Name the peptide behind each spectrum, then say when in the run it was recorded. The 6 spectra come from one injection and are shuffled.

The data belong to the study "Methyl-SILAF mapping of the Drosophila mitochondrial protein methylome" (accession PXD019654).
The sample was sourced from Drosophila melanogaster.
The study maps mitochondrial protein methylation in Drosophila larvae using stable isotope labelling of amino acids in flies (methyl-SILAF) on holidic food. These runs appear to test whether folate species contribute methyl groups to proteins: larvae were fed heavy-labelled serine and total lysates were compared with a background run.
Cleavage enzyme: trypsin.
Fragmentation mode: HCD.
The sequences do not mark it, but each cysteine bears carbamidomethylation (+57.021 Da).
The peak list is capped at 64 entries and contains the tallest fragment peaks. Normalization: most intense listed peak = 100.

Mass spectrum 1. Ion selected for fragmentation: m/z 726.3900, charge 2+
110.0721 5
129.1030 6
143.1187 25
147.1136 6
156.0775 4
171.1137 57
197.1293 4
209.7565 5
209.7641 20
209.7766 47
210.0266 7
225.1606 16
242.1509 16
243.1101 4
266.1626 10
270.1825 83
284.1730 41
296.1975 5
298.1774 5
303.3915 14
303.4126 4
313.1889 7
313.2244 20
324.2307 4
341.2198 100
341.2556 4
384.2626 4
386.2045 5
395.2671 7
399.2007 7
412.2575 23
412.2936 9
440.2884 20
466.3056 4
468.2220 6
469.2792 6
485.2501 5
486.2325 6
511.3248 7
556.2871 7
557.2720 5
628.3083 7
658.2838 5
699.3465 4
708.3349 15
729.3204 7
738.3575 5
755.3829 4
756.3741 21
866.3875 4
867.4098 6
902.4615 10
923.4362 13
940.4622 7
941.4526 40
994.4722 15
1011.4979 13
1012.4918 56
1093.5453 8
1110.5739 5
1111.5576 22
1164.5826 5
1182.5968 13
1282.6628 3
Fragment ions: 110.07: imm. H; 129.10: y1-H2O; 143.12: a2; 147.11: y1; 171.11: b2; 242.15: int. AVA; 243.11: int. GQG; 266.16: y2-H2O; 270.18: b3; 284.17: y2; 313.22: a4; 341.22: b4; 399.20: y3; 412.29: a5; 440.29: b5; 468.22: y4-H2O; 486.23: y4; 511.32: b6; 556.29: y12++; 557.27: y5; 628.31: y6; 699.35: y7; 738.36: y8-H2O; 756.37: y8; 867.41: y9-NH3; 923.44: y10-H2O; 941.45: y10; 994.47: y11-H2O; 1012.49: y11; 1093.55: y12-H2O; 1111.56: y12; 1164.58: y13-H2O; 1182.60: y13
Shortlist:
#1 AVVAVAGQGAAASN[Deamidated]HK (0.99)
tR = 52.1 min

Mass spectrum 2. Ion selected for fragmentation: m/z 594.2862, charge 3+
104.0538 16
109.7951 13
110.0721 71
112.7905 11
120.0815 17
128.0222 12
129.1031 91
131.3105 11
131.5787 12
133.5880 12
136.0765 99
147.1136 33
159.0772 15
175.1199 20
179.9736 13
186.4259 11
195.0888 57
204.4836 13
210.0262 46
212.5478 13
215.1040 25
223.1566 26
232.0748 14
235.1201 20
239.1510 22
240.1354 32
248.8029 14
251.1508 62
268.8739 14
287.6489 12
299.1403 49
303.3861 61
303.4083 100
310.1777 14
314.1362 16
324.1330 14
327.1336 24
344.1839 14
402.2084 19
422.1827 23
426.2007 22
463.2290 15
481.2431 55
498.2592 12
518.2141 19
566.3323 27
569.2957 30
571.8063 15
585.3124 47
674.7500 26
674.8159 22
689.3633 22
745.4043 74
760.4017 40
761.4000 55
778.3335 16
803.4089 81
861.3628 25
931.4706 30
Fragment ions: 110.07: imm. H; 129.10: y1-H2O; 136.08: imm. Y; 147.11: y1; 195.09: b2; 310.18: y2; 314.14: b3-H2O; 324.13: int. HGE; 402.21: y7++; 498.26: y4; 518.21: b5; 569.30: y5; 778.33: b7; 803.41: y7; 861.36: b8-H2O
Shortlist:
#1 GHHGEPYTVPHASTYK (0.99)
tR = 57.5 min

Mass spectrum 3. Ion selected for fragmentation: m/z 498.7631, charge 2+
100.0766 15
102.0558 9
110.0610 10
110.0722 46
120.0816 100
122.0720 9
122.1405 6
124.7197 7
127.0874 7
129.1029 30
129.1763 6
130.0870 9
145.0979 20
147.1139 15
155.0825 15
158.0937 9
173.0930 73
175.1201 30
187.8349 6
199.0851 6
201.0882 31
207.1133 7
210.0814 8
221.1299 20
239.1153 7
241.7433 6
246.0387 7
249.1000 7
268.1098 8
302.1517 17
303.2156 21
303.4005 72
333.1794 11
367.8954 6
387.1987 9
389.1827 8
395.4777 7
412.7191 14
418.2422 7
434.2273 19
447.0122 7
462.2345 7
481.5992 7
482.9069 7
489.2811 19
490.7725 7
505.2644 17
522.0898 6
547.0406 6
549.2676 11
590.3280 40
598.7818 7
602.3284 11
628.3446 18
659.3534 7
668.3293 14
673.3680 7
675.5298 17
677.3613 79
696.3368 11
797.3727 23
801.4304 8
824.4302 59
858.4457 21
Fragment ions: 120.08: imm. F; 129.10: y1-H2O; 130.09: y1-NH3; 145.10: a2; 147.11: y1; 155.08: b2-H2O; 173.09: b2; 302.15: b3-H2O; 303.22: y2; 389.18: b4-H2O; 412.72: y7++; 418.24: y3; 489.28: y4; 590.33: y5; 659.35: y6-H2O; 677.36: y6; 824.43: y7
Shortlist:
#1 ATFSTADRK (0.99)
tR = 41.7 min

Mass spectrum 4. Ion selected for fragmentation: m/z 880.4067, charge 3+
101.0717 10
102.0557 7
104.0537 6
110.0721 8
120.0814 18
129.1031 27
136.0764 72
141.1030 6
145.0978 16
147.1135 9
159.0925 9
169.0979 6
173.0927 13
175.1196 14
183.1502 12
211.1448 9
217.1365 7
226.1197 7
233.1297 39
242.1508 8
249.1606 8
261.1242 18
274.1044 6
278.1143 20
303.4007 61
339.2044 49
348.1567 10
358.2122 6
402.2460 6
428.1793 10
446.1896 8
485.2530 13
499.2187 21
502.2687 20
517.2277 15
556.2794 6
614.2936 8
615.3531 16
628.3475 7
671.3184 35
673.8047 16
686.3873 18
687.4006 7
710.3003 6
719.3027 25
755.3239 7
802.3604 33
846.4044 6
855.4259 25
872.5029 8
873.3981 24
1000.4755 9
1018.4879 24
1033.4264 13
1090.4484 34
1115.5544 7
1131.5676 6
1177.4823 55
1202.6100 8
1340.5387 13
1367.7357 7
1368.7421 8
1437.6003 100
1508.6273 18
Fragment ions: 101.07: imm. Q; 102.06: imm. E; 104.05: imm. M; 120.08: imm. F; 136.08: imm. Y; 141.10: int. AP-CO; 145.10: a2; 169.10: int. AP; 173.09: b2; 175.12: y1; 183.15: int. PL-CO; 211.14: int. PL; 233.13: int. PY-CO; 242.15: int. LQ; 261.12: int. PY; 274.10: int. ASD; 339.20: int. PLQ; 348.16: int. PYS; 428.18: b5-H2O; 446.19: b5; 485.25: y3; 499.22: b6-H2O; 502.27: int. PLQY; 517.23: b6; 614.29: y4; 615.35: int. PLQYL; 671.32: y5; 686.39: int. PLQYLA; 710.30: y12-H2O++; 719.30: y12++; 802.36: y6; 855.43: b9; 873.40: y7; 1000.48: b10-H2O; 1018.49: b10; 1033.43: y8; 1090.45: y9; 1131.57: b11; 1177.48: y10; 1202.61: b12; 1340.54: y11; 1437.60: y12; 1508.63: y13
Shortlist:
#1 TASDAAPLQYLAPYSGCAMGEYFR (0.99)
tR = 136.1 min

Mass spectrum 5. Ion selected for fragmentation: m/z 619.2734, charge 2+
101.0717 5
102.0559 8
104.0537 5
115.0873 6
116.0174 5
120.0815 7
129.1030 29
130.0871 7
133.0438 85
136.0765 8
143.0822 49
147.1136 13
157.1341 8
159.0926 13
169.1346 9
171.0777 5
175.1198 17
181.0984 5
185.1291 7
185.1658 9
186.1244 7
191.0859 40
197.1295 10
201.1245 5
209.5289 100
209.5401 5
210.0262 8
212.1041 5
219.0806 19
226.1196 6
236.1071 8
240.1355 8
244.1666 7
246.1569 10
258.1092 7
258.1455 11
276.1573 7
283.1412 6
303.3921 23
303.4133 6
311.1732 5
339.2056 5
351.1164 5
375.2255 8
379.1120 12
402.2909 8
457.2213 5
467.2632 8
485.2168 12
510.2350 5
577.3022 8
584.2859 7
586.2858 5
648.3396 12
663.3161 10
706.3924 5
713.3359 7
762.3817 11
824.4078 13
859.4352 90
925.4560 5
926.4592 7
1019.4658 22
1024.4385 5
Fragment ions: 102.06: imm. E; 104.05: imm. M; 129.10: y1-H2O; 130.09: y1-NH3; 133.04: imm. C(cam); 147.11: y1; 159.09: imm. W; 191.09: a2; 219.08: b2; 258.15: y2-H2O; 276.16: y2; 283.14: int. PNA; 351.12: a3; 375.23: y3; 379.11: b3; 485.22: int. PNAW[Oxidation]; 510.24: y8++; 577.30: y4; 584.29: int. PNAW[Oxidation]V; 648.34: y5; 762.38: y6; 859.44: y7; 1019.47: y8
Shortlist:
#1 SMCPNAW[Oxidation]VEK (0.90)
tR = 75.4 min

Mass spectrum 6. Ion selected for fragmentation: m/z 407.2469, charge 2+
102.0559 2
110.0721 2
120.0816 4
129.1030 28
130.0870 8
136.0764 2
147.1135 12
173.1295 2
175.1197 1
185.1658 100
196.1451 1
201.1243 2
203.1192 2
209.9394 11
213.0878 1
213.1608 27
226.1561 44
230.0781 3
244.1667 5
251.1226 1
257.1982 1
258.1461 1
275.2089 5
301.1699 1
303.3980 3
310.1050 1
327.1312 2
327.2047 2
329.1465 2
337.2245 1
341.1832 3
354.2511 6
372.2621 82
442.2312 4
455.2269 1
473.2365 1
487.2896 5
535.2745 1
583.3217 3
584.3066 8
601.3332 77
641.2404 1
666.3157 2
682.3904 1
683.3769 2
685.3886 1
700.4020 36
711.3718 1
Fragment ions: 129.10: y1-H2O; 130.09: y1-NH3; 147.11: y1; 185.17: a2; 213.09: int. DP; 213.16: b2; 226.16: int. PK; 230.08: int. ND; 257.20: y2-H2O; 275.21: y2; 301.17: y5++; 327.13: int. NDP; 327.20: b3; 329.15: int. VND; 341.18: int. DPK; 354.25: y3-H2O; 372.26: y3; 442.23: b4; 455.23: int. NDPK; 487.29: y4; 583.32: y5-H2O; 584.31: y5-NH3; 601.33: y5; 682.39: y6-H2O; 683.38: y6-NH3; 700.40: y6
Shortlist:
#1 LVNDPKK (0.99)
tR = 48.0 min